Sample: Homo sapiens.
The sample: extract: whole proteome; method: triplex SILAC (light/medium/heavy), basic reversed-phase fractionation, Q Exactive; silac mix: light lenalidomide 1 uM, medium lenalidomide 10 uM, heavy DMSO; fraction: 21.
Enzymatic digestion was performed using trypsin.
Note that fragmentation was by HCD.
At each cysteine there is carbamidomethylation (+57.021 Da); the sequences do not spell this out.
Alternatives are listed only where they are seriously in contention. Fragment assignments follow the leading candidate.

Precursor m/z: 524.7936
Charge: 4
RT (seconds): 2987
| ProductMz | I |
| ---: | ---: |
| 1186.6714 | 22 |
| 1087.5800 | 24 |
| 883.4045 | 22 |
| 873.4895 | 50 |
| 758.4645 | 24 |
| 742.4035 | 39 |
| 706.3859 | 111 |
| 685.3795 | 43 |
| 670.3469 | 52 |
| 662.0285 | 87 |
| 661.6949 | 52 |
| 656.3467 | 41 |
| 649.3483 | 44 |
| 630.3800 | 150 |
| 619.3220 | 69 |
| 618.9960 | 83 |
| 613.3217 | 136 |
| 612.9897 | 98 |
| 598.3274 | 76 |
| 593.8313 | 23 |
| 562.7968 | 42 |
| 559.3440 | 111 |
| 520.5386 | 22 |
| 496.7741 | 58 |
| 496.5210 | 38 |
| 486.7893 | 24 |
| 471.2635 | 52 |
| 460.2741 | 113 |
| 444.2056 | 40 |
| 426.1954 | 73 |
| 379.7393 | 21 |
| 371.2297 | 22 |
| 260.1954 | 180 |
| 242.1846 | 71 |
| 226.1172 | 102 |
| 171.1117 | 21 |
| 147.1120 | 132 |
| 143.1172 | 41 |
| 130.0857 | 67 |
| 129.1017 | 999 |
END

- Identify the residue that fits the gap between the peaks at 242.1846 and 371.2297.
  The step is 129.0451; glutamate (E) has residue mass 129.0426 and matches it.

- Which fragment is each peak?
  129.1017,y1-H2O
130.0857,y1-NH3
143.1172,internal AV-CO
147.1120,y1
171.1117,internal AV
226.1172,internal PQ
242.1846,b2
260.1954,y2
371.2297,b3
379.7393,y7^2
444.2056,internal EDKA
460.2741,y4
471.2635,y13^3
486.7893,y9^2
496.5210,y18^4
496.7741,b9-NH3^2
520.5386,prec-NH3^4
559.3440,y5
562.7968,b10^2
593.8313,y11^2
612.9897,b17^3
613.3217,b17^3 M+1
618.9960,y17^3
630.3800,y6
649.3483,y12-NH3^2
661.6949,y18^3
662.0285,y18^3 M+1
685.3795,b6
706.3859,y13^2
758.4645,y7
873.4895,y8
1087.5800,y10
1186.6714,y11

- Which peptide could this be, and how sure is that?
  LKEDKAPQVDVDKAVAELK
Confidence in the match: 0.99